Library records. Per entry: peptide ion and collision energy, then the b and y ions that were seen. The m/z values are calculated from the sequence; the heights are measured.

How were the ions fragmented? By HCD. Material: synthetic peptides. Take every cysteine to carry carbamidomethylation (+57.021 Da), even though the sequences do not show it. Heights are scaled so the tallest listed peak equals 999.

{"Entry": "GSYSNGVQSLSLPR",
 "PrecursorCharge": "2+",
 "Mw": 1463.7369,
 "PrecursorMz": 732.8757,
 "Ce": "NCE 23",
 "mz_values": [175.119,272.172,385.256,395.156,472.288,579.317,585.372,660.849,665.289,672.404,800.462,899.531,956.552,1070.595,1193.580],
 "intensity_values": [140,999,220,110,380,100,170,240,140,450,819,150,330,220,160],
 "ann": ["y1","y2","y3","b4","y4","y11²⁺","y5","y12²⁺","b7","y6","y7","y8","y9","y10","b12"]}

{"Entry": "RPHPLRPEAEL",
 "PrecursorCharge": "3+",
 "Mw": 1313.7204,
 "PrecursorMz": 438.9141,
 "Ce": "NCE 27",
 "mz_values": [132.102,196.114,254.161,379.233,391.220,462.761,492.280,527.799,531.291,592.320,714.378,827.462,924.515],
 "intensity_values": [260,30,90,30,170,90,120,250,40,999,20,20,60],
 "ann": ["y1","b3²⁺","b2","b6²⁺","b3","y8²⁺","b8²⁺","b9²⁺","y9²⁺","b10²⁺","y6","y7","y8"]}

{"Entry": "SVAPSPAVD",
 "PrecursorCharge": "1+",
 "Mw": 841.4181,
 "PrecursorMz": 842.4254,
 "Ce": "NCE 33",
 "mz_values": [187.108,233.113,258.145,304.150,355.198,401.203,442.230,488.235,539.282,585.288,610.320,656.325,709.388],
 "intensity_values": [100,160,90,50,100,999,20,90,20,340,40,110,20],
 "ann": ["b2","y2","b3","y3","b4","y4","b5","y5","b6","y6","b7","y7","b8"]}

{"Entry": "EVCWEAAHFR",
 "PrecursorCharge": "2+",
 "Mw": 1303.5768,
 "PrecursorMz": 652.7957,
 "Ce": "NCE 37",
 "mz_values": [175.119,229.118,301.164,322.187,389.149,458.725,459.246,530.283,538.740,601.320,730.363,916.442,1076.473],
 "intensity_values": [270,110,30,250,160,10,270,350,70,879,999,749,519],
 "ann": ["y1","b2","y5²⁺","y2","b3","y7²⁺","y3","y4","y8²⁺","y5","y6","y7","y8"]}

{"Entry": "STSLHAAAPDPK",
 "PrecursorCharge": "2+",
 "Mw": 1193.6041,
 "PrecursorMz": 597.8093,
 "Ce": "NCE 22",
 "mz_values": [244.166,456.245,503.769,526.262,597.299,598.320,668.336,669.357,739.373,806.416,951.453],
 "intensity_values": [310,10,10,20,30,999,20,20,40,20,230],
 "ann": ["y2","y4","y10²⁺","b5","b6","y6","b7","y7","b8","y8","b10"]}